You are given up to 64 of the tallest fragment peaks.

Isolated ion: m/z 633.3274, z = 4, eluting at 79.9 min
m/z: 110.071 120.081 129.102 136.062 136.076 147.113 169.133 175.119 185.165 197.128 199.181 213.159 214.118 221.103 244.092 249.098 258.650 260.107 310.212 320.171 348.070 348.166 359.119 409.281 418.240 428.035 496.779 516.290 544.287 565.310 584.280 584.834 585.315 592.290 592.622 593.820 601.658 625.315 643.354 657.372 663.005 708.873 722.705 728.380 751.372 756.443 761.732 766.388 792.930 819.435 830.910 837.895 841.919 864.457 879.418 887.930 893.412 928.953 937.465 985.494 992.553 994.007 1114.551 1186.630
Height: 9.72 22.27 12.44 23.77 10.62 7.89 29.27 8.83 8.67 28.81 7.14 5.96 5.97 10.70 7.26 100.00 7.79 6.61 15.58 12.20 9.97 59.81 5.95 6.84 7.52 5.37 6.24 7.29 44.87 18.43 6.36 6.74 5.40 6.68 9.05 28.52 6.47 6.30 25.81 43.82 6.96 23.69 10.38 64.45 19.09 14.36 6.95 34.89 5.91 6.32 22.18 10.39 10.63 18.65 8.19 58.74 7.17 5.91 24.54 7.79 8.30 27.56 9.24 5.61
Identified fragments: 110.071 immonium H | 120.081 immonium F | 169.133 int(VP-CO) | 175.119 y1 | 185.165 int(VL-CO) | 197.128 int(VP) | 213.159 int(VL) | 214.118 int(VN) | 221.103 a2 | 244.092 int(NE) | 249.098 b2 | 310.212 int(PVL) | 320.171 a3 | 348.166 b3 | 359.119 int(NED) | 409.281 int(VPVL) | 418.240 y4 | 496.779 y9++ | 516.290 a5 | 544.287 b5 | 565.310 y5 | 592.290 y16+++ | 592.622 y16+++ M+1 | 593.820 y11++ | 625.315 y17+++ | 643.354 y12++ | 657.372 b6 | 663.005 y18+++ | 708.873 y13++ | 728.380 y20+++ | 751.372 y7 | 756.443 b7 | 766.388 y14++ | 830.910 y15++ | 864.457 y8 | 879.418 y16-NH3++ | 887.930 y16++ | 928.953 y17-NH3++ | 937.465 y17++ | 985.494 y18-NH3++ | 992.553 y9 | 994.007 y18++ | 1114.551 b10 | 1186.630 y11
Sequence: [-17.0265]-QHVPVLVNEDMVGHKLGEFAATR
Confidence in the match: 99%
Calculated mass: 2529.2798 Da; Precursor mass error: +0.3 ppm; Cleavages seen: 16 of 22; Organism: Pseudomonas aeruginosa; Precursor neutral mass: 2529.280 Da; Order not shown by the fragments: Q1-H2, P4-V5, G13-H14, G17-E18, A20-T22

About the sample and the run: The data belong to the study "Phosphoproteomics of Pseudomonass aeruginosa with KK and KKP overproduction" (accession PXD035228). This one is from Pseudomonas aeruginosa PAO1. Recorded for this sample: strain: PAO1; genotype: overexpression of pfkA-pfkB-pfpC (KKP) from pHERD20T; treatment: L-arabinose induction; medium: LB with ampicillin. Enzymatic digestion was performed using trypsin. The spectra come from Q Exactive HF, and fragmentation was by HCD.